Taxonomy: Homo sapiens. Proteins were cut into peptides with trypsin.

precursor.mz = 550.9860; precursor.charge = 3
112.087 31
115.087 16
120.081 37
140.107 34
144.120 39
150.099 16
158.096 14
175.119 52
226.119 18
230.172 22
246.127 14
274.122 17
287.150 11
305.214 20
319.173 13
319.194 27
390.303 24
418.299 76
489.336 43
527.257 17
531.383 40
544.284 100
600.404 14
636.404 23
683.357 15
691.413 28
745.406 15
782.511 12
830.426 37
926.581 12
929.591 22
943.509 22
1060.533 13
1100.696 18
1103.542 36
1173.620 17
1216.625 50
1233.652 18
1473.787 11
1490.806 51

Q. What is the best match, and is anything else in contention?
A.
#1 (tmtpro)-ILC(cam)LFRPQSGR [very strong]

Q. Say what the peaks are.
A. 175.119 [y1]; 319.173 [y3]; 544.284 [y5]; 1233.652 [y10]; 418.299 [b1]; 531.383 [b2]; 691.413 [b3]; 527.257 [y5-NH3]; 683.357 [y6-NH3]; 830.426 [y7-NH3]; 943.509 [y8-NH3]; 1103.542 [y9-NH3]; 1216.625 [y10-NH3]; 390.303 [a1]; 226.119 [internal-PQ]; 246.127 [internal-LC(cam)-CO]; 274.122 [internal-LC(cam)]; 112.087 [imm(R-NH3)]; 120.081 [imm(F)]; 305.214 [whole tag]

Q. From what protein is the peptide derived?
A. 5-hydroxymethyl-dUMP N-hydrolase (DNPH1, O43598), residues 115 to 125.